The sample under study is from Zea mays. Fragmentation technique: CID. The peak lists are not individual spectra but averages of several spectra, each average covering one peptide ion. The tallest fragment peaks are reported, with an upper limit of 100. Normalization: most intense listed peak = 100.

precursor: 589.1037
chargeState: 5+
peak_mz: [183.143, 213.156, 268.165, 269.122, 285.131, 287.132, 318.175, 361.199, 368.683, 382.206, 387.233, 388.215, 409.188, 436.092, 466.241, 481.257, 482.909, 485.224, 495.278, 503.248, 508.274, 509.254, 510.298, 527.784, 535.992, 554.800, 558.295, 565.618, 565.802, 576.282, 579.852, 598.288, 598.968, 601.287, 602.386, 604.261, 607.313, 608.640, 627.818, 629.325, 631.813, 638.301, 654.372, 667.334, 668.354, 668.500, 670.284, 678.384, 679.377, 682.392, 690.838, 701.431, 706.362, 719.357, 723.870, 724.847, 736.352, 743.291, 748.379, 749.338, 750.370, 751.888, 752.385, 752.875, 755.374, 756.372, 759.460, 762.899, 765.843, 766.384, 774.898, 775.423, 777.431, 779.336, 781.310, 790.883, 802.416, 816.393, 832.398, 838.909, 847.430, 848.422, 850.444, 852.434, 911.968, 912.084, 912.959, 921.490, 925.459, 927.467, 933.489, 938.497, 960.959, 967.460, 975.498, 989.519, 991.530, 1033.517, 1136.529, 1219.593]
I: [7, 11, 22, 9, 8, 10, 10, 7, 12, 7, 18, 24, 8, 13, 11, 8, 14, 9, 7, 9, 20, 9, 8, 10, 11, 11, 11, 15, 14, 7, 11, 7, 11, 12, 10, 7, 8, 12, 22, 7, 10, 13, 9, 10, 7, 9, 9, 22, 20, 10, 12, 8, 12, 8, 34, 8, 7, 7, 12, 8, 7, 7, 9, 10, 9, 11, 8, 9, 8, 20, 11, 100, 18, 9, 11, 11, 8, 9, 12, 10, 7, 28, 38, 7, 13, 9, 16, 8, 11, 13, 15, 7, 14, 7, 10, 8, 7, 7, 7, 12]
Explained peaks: y3 361.199, y4 508.274, y6 678.384, y7 775.423, y7(2+) 388.215, y8(2+) 481.257, y13(2+) 748.379, y19(3+) 736.352, b7 848.422, b10 1219.593, b11(2+) 667.334, b12(2+) 723.870, b12(3+) 482.909, b14(3+) 565.618, b15(2+) 911.968, b19(3+) 755.374, y16-H2O(2+) 921.490, b8-H2O 927.467, b10-H2O(2+) 601.287, b14-H2O(2+) 838.909, b16-H2O(2+) 938.497, internal PGL 268.165, internal QAS-H2O 269.122, internal QAS 287.132, internal GLF 318.175, internal HNIT 466.241, internal PGLFVD 629.325
Possible sequences:
* AIFHHELPHHNITFQASWPGLFVDK (prob. 0.90)
Theoretical neutral mass: 2940.4824 Da; Backbone bonds with an ion: 12 of 24; Order taken from the database: A1-E6, P8-H10, T13-F14, A16-S17, G20-L21, V23-K25